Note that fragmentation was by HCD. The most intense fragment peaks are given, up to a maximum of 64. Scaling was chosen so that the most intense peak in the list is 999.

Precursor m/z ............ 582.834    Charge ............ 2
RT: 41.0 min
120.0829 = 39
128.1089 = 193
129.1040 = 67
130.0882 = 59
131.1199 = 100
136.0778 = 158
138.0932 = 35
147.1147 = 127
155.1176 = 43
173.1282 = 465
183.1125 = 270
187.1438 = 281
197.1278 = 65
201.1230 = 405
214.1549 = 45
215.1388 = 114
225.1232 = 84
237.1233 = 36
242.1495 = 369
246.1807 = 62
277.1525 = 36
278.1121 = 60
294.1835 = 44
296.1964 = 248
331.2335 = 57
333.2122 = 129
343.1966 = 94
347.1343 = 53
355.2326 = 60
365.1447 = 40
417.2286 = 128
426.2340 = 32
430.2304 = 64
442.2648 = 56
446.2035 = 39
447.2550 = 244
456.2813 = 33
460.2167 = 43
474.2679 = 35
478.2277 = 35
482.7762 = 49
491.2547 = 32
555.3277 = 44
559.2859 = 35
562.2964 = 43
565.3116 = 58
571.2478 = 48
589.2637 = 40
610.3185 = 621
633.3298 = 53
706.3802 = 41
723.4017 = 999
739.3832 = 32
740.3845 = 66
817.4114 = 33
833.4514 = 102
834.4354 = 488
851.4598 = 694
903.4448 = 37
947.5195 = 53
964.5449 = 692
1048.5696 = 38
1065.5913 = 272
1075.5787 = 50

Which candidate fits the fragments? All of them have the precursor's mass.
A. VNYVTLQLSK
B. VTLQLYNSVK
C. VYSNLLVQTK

Which one? B, VTLQLYNSVK. Per candidate, the matched b and y ions number 2 for A, 13 for B and 2 for C.

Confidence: 99%
What each peak is: 130.0882 y1-17 | 136.0778 imm Y | 147.1147 y1 | 173.1282 a2 | 183.1125 b2-18 | 187.1438 internal TL-28 | 197.1278 internal TL-18 | 201.1230 b2 | 214.1549 internal LQ-28 | 215.1388 internal TL | 242.1495 internal LQ | 246.1807 y2 | 277.1525 internal LY | 278.1121 internal YN | 296.1964 b3-18 | 333.2122 y3 | 343.1966 internal TLQ | 347.1343 internal YNS-18 | 355.2326 internal LQL | 365.1447 internal YNS | 417.2286 y7-18^2 | 426.2340 y7^2 | 430.2304 y4-17 | 442.2648 b4 | 447.2550 y4 | 456.2813 internal TLQL | 478.2277 internal LYNS | 482.7762 y8^2 | 610.3185 y5 | 706.3802 y6-17 | 723.4017 y6 | 833.4514 y7-18 | 834.4354 y7-17 | 851.4598 y7 | 947.5195 y8-17 | 964.5449 y8 | 1048.5696 y9-17 | 1065.5913 y9